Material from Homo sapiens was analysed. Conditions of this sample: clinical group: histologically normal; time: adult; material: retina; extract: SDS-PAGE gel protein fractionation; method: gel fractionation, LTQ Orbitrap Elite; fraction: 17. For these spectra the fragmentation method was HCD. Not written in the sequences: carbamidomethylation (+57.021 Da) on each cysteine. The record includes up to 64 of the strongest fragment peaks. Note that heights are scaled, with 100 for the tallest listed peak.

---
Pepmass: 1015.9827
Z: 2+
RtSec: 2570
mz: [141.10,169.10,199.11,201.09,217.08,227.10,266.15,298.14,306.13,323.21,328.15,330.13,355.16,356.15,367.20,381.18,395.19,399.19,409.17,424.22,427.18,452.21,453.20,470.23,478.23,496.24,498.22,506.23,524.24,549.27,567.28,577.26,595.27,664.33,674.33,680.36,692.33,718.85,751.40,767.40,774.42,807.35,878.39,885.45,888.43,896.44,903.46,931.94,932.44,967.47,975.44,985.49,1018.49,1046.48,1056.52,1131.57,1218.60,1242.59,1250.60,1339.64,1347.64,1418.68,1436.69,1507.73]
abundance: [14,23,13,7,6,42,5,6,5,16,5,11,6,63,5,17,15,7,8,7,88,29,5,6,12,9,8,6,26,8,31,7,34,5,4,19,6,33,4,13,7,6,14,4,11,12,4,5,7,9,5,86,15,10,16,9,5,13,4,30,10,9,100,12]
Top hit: PAPEEAPPGEAPPKEDLSEA
Assignment confidence: very strong
PTMs: none | Molecular formula: C88H135N21O34 | Calculated monoisotopic mass: 2029.9480 Da | Explained intensity: 86% | Source protein: Rod outer segment membrane protein 1 (ROM1, Q03395) | Taxon: Homo sapiens
Peak annotations:
306.13 y3
888.43 y8
985.49 y9
1056.52 y10
1242.59 y12
1339.64 y13
1436.69 y14
718.85 y14^2
1507.73 y15
931.94 y18^2
169.10 b2
266.15 b3
395.19 b4
524.24 b5
595.27 b6
692.33 b7
975.44 b10
1046.48 b11
201.09 y2-18
967.47 y9-18
1418.68 y14-18
506.23 b5-18
577.26 b6-18
141.10 a2
367.20 a4
496.24 a5
567.28 a6
664.33 a7
1018.49 a11
199.11 internal-PE-28
217.08 internal-SE
227.10 internal-PE
298.14 internal-APE
323.21 internal-PPK
330.13 internal-EEA
355.16 internal-PGEA
356.15 internal-PEE
381.18 internal-PPGE
427.18 internal-APEE
452.21 internal-PPGEA
470.23 internal-PKED
549.27 internal-PPGEAP
680.36 internal-PPKEDL
932.44 y18^2+i